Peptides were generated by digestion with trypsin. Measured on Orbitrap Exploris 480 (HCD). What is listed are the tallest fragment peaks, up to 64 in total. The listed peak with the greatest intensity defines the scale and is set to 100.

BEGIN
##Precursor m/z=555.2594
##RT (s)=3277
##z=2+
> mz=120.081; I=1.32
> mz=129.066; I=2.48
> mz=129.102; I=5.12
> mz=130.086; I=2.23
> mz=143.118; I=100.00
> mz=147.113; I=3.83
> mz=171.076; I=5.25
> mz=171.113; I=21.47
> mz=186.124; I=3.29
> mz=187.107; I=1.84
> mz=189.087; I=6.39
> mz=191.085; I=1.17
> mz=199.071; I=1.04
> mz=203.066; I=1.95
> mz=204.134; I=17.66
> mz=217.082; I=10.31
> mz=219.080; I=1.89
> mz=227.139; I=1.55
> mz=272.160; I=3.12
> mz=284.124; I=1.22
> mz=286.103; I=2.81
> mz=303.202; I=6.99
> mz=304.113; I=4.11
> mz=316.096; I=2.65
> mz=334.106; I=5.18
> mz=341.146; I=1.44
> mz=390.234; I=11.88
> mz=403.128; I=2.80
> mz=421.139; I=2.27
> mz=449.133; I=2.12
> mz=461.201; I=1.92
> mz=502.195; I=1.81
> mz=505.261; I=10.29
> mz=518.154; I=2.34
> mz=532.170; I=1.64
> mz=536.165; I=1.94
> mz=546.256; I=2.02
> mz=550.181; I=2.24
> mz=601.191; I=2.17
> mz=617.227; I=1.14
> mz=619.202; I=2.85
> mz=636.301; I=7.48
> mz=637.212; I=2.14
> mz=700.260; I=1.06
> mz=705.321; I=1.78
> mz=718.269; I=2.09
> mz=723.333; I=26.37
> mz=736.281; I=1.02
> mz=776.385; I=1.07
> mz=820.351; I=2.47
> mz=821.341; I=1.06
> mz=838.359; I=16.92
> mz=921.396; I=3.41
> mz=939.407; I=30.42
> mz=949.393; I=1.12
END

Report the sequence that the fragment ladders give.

The precursor, m/z 555.2594 with charge state 2+, has neutral mass 1108.504 Da.

y ions read from the C-terminal end; the starting point is water plus a proton (19.018):
y1 147.113: +128.095 = K
y2 204.134: +57.021 = G
y3 303.202: +99.068 = V
y4 390.234: +87.032 = S
y5 505.261: +115.027 = D
y6 636.301: +131.040 = M
y7 723.333: +87.032 = S
y8 838.359: +115.026 = D
y9 939.407: +101.048 = T
Between the last y ion and the whole peptide (MH+): 170.10 = a gap (could be A + V, or G + L/I, in either order)

b ions in order from the N-terminus, measured from a proton (1.007):
b2 171.113: +170.106 = a gap (could be A + V, or G + L/I, in either order)
b3 272.160: +101.047 = T

What the steps support is [gap 170.106]TDSMDSVGK; they leave the rest open.

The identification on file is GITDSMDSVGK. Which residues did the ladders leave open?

GI weighs 170.106, for the gap of 170.106.
The peptide's calculated mass is 1108.507 Da.

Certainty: 99%
Fragment assignments: 129.102 -> y1-H2O, 130.086 -> y1-NH3, 143.118 -> a2, 147.113 -> y1, 171.113 -> b2, 186.124 -> y2-H2O, 187.107 -> y2-NH3, 189.087 -> internal TD-CO, 191.085 -> internal SM-CO, 199.071 -> internal TD-H2O, 203.066 -> internal DS, 204.134 -> y2, 217.082 -> internal TD, 219.080 -> internal SM, 272.160 -> b3, 286.103 -> internal TDS-H2O, 303.202 -> y3, 304.113 -> internal TDS, 316.096 -> internal DSM-H2O, 334.106 -> internal DSM, 390.234 -> y4, 421.139 -> internal SMDS, 449.133 -> internal DSMD, 461.201 -> y9-H2O²⁺, 505.261 -> y5, 546.256 -> precursor-H2O²⁺, 636.301 -> y6, 705.321 -> y7-H2O, 723.333 -> y7, 820.351 -> y8-H2O, 838.359 -> y8, 921.396 -> y9-H2O, 939.407 -> y9